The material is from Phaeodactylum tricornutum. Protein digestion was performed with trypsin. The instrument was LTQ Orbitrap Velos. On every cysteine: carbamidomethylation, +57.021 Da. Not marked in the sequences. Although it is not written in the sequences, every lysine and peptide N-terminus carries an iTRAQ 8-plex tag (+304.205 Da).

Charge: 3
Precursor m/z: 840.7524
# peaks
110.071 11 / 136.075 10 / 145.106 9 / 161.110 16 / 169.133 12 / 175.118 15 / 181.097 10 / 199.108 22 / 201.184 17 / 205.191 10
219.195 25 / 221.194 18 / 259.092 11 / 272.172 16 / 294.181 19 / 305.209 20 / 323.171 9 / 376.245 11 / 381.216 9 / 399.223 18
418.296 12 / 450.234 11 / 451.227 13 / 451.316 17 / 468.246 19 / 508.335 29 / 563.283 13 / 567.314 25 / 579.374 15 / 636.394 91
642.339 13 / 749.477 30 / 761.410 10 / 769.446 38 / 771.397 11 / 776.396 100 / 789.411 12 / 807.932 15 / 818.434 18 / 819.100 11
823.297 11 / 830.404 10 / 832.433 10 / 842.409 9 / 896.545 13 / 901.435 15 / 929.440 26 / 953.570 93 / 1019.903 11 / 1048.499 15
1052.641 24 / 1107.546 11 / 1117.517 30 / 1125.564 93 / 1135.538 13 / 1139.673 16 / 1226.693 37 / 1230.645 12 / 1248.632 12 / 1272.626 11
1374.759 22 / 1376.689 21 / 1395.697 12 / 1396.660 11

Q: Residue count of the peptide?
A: Residue count: 20.

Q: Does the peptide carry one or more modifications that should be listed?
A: Affirmative: oxidation on M1.

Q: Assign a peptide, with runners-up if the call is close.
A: M[Oxidation]NTYAFSIFPVSAEQGGQPR, 0.99

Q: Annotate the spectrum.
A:
m/z 175.118: y1+
m/z 272.172: y2+
m/z 642.339: y6+
m/z 842.409: y8+
m/z 929.440: y9+
m/z 1125.564: y11+
m/z 563.283: y11++
m/z 1272.626: y12+
m/z 830.404: b4+
m/z 901.435: b5+
m/z 1048.499: b6+
m/z 1135.538: b7+
m/z 1248.632: b8+
m/z 1395.697: b9+
m/z 1107.546: y11-H2O+
m/z 1117.517: b7-H2O+
m/z 136.075: imm Y

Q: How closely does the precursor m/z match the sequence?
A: Taking 840.7547 as the calculated m/z, the error equals -2.7 ppm.

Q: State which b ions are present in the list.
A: b4, b5, b6, b7, b8 and b9.

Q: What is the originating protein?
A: Uncharacterized protein (PHATRDRAFT_49710, B7GBM7), residues 1036 to 1055.